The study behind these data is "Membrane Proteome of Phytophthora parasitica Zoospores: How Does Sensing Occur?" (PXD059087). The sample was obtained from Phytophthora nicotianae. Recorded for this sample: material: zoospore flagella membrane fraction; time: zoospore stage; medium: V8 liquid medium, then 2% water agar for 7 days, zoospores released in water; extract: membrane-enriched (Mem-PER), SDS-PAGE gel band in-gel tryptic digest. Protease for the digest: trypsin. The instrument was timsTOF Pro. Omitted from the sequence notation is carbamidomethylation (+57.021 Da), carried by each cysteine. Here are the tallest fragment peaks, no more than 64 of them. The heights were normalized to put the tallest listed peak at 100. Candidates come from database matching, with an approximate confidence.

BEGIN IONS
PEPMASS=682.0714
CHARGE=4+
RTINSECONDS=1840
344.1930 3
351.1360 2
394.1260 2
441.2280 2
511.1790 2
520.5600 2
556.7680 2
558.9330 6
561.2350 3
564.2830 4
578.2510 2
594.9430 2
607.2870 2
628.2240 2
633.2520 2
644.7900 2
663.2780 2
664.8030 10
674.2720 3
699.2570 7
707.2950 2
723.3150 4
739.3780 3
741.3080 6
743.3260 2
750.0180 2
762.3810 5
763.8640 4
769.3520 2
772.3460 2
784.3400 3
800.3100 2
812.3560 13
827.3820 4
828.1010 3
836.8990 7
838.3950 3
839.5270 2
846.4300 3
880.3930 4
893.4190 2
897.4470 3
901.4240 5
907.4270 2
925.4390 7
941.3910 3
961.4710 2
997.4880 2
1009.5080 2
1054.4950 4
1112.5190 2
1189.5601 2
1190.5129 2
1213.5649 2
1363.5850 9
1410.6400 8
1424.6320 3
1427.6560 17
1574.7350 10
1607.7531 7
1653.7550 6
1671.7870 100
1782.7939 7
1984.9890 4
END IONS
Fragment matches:
394.1260 → internal DYN(deam)
556.7680 → y9^2+
607.2870 → y10^2+
664.8030 → y11^2+
741.3080 → b6
812.3560 → b7
827.3820 → y14-H2O^2+
907.4270 → b8-H2O
925.4390 → b8
997.4880 → y8
1112.5190 → y9
1213.5649 → y10
1410.6400 → y12-NH3
1427.6560 → y12
1574.7350 → y13
1653.7550 → y14-H2O
1671.7870 → y14
1782.7939 → y15-H2O
Call: IAYDYN(deam)ALEPFVDTDTM(ox)NIHHTK 0.75; else other 0.25